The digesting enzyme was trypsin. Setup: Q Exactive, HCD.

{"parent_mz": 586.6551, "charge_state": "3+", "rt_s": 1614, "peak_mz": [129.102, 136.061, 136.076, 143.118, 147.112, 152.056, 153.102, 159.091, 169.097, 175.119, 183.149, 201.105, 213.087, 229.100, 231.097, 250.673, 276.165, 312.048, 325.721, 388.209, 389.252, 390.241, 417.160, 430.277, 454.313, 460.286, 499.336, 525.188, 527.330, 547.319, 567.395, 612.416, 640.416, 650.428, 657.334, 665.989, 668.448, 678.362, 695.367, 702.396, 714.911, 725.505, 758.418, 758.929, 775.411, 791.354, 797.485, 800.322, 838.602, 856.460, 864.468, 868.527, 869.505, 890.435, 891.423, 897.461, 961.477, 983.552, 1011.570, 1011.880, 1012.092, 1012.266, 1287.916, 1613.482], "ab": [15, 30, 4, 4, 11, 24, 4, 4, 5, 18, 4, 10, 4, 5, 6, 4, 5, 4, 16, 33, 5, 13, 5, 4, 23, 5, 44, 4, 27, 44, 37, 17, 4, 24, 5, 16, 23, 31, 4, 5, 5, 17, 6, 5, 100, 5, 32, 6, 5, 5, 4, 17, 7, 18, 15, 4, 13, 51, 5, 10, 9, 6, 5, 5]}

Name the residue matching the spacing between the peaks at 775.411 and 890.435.
Taking the difference yields 115.024, in agreement with aspartate (D), residue mass 115.027.

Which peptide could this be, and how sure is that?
{"RALILTEADPMSALTR": "confident, 99%"}

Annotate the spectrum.
y7	775.411
b9	983.552
y5	547.319
b5	567.395
y7++	388.209
b7	797.485
y6	678.362
b6-H2O	650.428
b6	668.448
b4	454.313
y1	175.119
y8	890.435
b8	868.527
b6-H2O++	325.721
b7-H2O++	390.241
y9	961.477
internal PM-CO	201.105
internal TE	231.097
internal TEAD	417.160
y2	276.165
y3	389.252
y4	460.286
internal PM	229.100
internal DP	213.087

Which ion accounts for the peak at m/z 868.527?
m/z 868.527 is labelled b8, which refers to the first 8 residues (RALILTEA), charge 1+.

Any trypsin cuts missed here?
The number of missed sites is 1: after R1.

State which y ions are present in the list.
y1, y2, y3, y4, y5, y6, y7, y8 and y9.